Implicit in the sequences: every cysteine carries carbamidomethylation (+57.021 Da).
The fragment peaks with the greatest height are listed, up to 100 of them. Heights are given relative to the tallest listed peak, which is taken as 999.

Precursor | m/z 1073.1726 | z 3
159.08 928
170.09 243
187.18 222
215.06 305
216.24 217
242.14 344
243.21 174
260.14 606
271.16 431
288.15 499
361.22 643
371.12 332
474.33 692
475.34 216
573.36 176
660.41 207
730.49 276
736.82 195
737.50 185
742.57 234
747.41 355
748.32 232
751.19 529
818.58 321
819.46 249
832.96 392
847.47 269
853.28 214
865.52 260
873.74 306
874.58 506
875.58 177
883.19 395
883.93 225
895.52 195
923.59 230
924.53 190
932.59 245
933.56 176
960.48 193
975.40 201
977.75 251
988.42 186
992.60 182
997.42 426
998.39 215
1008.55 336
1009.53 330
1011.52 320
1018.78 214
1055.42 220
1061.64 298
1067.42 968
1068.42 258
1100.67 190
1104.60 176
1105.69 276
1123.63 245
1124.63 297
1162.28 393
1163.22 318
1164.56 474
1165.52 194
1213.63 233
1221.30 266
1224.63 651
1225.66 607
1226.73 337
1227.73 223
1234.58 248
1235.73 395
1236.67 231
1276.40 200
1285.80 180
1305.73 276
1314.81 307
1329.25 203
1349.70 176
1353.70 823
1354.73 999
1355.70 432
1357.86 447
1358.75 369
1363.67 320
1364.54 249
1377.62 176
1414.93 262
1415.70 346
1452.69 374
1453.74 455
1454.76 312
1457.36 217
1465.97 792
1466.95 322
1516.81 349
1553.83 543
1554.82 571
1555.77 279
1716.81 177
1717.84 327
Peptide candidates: no confident match
Neutral mass: 3216.496 Da

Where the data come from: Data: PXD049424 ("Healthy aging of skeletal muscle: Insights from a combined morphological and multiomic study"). Species: Homo sapiens. Experimental condition: material: skeletal muscle biopsy; clinical group: healthy (no neuromuscular disorder); extract: whole tissue protein lysate, tryptic digest. Protease for the digest: trypsin. The fragmentation method was HCD, and the measurements were made on Orbitrap Fusion Lumos. The fragment scans are low resolution (about ±0.5 m/z).